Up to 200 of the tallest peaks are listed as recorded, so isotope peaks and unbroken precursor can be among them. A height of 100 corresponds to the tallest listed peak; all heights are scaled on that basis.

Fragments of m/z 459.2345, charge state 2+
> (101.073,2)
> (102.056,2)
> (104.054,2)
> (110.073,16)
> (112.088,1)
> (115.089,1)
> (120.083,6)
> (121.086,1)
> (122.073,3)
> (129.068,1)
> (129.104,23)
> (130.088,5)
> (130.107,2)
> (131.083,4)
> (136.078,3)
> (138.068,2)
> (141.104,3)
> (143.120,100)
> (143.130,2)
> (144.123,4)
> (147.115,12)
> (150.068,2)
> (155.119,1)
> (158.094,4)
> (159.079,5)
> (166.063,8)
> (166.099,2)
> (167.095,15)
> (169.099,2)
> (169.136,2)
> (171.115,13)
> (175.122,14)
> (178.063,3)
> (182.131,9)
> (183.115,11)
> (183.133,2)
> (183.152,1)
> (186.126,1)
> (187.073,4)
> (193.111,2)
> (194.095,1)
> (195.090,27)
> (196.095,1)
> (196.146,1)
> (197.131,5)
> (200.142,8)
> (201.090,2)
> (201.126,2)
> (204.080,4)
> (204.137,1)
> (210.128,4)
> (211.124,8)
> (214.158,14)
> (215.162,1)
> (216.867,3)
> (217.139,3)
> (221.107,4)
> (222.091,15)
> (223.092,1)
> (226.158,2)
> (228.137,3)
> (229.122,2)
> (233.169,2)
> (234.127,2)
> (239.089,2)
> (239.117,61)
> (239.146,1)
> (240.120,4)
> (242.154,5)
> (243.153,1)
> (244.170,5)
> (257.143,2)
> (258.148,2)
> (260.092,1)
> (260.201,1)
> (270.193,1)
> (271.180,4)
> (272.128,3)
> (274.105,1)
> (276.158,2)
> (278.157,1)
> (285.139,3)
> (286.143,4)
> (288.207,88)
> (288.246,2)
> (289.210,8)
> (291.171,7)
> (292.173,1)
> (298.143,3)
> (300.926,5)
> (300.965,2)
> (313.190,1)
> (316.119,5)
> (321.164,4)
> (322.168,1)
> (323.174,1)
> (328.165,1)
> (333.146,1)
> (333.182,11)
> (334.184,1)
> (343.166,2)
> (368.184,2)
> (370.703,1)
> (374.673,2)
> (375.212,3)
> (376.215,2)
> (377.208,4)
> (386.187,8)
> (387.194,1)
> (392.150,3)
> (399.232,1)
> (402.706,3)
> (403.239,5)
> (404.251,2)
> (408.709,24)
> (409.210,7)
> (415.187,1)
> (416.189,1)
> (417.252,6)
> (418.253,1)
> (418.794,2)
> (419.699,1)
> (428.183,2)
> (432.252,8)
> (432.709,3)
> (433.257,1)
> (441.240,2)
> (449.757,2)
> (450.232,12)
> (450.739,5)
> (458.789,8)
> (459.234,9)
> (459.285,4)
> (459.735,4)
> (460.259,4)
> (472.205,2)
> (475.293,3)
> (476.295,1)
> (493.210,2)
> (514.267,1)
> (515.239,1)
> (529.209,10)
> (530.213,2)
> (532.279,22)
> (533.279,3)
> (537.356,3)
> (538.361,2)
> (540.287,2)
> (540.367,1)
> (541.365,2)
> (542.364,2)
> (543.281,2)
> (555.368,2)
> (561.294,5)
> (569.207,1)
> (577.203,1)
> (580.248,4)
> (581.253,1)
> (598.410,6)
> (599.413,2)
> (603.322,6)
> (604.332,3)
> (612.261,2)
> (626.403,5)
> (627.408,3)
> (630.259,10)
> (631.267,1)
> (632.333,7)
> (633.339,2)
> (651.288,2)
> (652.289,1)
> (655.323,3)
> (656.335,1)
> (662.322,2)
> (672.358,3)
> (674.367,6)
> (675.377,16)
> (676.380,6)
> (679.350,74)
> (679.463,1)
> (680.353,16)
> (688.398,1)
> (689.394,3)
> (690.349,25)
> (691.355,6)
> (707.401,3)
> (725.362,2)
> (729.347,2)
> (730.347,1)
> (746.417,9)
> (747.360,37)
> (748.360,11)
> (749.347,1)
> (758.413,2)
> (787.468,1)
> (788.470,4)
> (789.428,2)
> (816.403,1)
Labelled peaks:
m/z 175.122: y1
m/z 288.207: y2
m/z 403.239: y3
m/z 532.279: y4
m/z 679.350: y5
m/z 816.403: y6
m/z 408.709: y6^2+
m/z 239.117: b2
m/z 386.187: b3
m/z 630.259: b5
m/z 158.094: y1-NH3
m/z 271.180: y2-NH3
m/z 514.267: y4-H2O
m/z 662.322: y5-NH3
m/z 221.107: b2-H2O
m/z 211.124: a2
m/z 450.232: precursor-H2O^2+
m/z 459.234: precursor^2+
m/z 392.150: int FED
m/z 529.209: int HFED
m/z 102.056: immonium E
m/z 110.073: immonium H
m/z 112.088: immonium R-NH3
m/z 120.083: immonium F
m/z 121.086: immonium F 13C
m/z 240.120: b2 13C
m/z 289.210: y2 13C
m/z 387.194: b3 13C
m/z 409.210: y6^2+ 13C
m/z 459.735: precursor^2+ 13C
m/z 530.213: int HFED 13C
m/z 533.279: y4 13C
m/z 631.267: b5 13C
m/z 680.353: y5 13C
Likeliest peptide: THFEDLR 0.95
Modifications: none | Formula: C40H60N12O13 | Monoisotopic mass: 916.4403 Da | Precursor mass error: +15.4 ppm | Share of listed intensity explained: 37% | Backbone bonds with an ion: 6 of 6 | Organism: Carnobacterium divergens

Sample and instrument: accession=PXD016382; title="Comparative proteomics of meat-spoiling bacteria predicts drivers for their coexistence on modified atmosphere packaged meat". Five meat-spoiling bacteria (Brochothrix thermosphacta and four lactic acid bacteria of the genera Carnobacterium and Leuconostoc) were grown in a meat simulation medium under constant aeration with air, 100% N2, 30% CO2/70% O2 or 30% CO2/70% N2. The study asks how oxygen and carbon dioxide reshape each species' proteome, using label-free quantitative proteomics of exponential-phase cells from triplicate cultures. The sample: material: bacterial cells; medium: meat simulation medium; time: exponential growth phase. The digest was prepared with trypsin. Spectra were acquired by HCD fragmentation; the instrument was Q Exactive HF-X.